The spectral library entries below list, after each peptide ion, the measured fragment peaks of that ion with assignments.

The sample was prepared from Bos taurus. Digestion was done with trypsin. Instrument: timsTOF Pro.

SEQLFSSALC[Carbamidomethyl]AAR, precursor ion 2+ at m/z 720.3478
217.083 8 b_2
234.105 4
240.092 3
268.095 3
327.129 2 b_3-H2O
342.141 3
345.139 42 b_3
346.134 6
373.193 2
374.125 2
389.219 7
412.218 4
423.204 3
430.226 8 a_4
431.303 2
440.206 5 b_4-H2O
441.215 2
458.224 11 b_4
466.173 3
468.206 4
472.717 3
474.979 3
477.220 10 y_4
484.185 3
493.208 2
500.229 5
510.241 3
528.241 4
539.661 4
546.262 3
573.230 2
575.809 4
578.299 3
587.272 10 b_5-H2O
588.289 3
590.302 17 y_5
603.301 12 y_11-H2O++
604.233 4
605.290 7 b_5
610.293 3
613.292 4
613.801 4
616.286 2
617.308 2
620.804 4
632.867 3
642.742 3
649.753 3
656.295 5
661.341 14 y_6
674.307 8 b_6-H2O
684.347 3
710.870 3
711.352 4 parent-H2O++
748.370 33 y_7
749.357 10
817.387 3 y_8-H2O
835.400 100 y_8
935.449 4
964.474 3 y_9-H2O
982.410 3
982.469 60 y_9
1008.571 3
1095.557 26 y_10
Conf.: 0.99

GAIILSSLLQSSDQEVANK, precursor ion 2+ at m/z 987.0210
261.154 8 y_2
332.188 6 y_3
354.216 6
357.237 11
359.113 6
413.131 6
414.271 6
416.207 7 internal LQSS
431.257 6 y_4
442.255 8
456.214 7
468.311 6 b_5
469.314 6
484.285 7
510.328 9
511.172 6
514.319 10
526.305 8
555.341 11 b_6
597.350 6
600.267 6
606.350 7
627.400 9
642.285 6
642.388 7 b_7
679.409 7
686.341 6
688.356 12 y_6
690.696 7
719.441 9
737.448 25 b_8-H2O
738.283 6
740.388 6
751.396 11
755.455 61 b_8
784.390 8
829.323 6
838.361 6
844.392 7
856.951 8
867.959 6
868.542 18 b_9
872.481 7
873.961 6
887.397 7
891.410 7
894.888 7
921.804 7
946.284 7
947.460 9
965.551 6
969.361 8
977.446 29 y_9
978.494 16 parent-NH3++
996.602 18 b_10
1105.497 15 y_10
1105.533 11
1106.610 7
1165.512 7
1218.580 42 y_11
1418.702 12 y_13
1660.826 35
1955.985 27
1973.033 100 parent
Conf.: 0.99

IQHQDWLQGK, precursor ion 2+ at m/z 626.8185
209.131 5
248.100 3
249.098 2
267.119 2
270.140 3
301.114 2
314.181 2 y_3-H2O
315.164 8 y_3-NH3
315.181 3
332.187 7 y_3
344.157 3
361.192 3 b_3-H2O
361.211 3
379.201 8 b_3
381.145 3
381.155 3
382.153 2
389.867 3
402.176 3
445.271 5 y_4
488.733 5
504.189 3
506.252 31 y_8++
506.267 3
507.247 3
539.234 5
552.762 4
553.247 3
561.744 4
566.763 3
567.220 12
570.281 5 y_9++
583.268 2
609.297 5
609.323 3
614.324 3 y_5-NH3
622.288 13 b_5
631.352 10 y_5
652.317 5
667.289 3
678.258 6
679.311 3
680.305 12
691.348 2
729.338 4
746.365 3
748.377 3
780.371 4 a_6
791.336 6 b_6-NH3
808.369 25 b_6
857.408 3 y_7-NH3
859.408 3
874.438 23 y_7
887.393 3
919.402 3
921.453 16 b_7
922.480 4
1011.491 100 y_8
1021.509 2 a_8
1049.508 10 b_8
1049.534 4
1121.531 33 y_9-H2O
1235.604 7
1252.633 79 parent
Conf.: 0.99